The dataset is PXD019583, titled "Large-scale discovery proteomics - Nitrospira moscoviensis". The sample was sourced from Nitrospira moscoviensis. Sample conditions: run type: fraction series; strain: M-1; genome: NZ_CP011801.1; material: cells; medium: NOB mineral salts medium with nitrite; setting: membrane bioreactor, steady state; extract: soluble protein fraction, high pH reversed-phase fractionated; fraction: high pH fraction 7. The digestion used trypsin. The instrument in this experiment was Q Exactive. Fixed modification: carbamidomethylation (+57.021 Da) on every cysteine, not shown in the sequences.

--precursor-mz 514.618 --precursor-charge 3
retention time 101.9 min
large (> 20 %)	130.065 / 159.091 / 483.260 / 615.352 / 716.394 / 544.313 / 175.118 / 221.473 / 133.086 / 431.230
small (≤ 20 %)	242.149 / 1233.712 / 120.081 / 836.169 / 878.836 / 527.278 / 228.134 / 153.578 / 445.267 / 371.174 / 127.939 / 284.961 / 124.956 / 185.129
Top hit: LGLQDIWTAIQQR 99%
Source protein: Nucleotidyltransferase (NITMOv2_2600, A0A0K2GDI5)
Position in protein: 172-184
Protein's organism: Nitrospira moscoviensis
Measured neutral mass: 1540.832 Da
Residues whose order the peaks leave open: L1-D5, I6-W7
Ion assignments:
159.091  Imm-W
175.118  y1
431.230  y3
527.278  b5
544.313  y4
615.352  y5
716.394  y6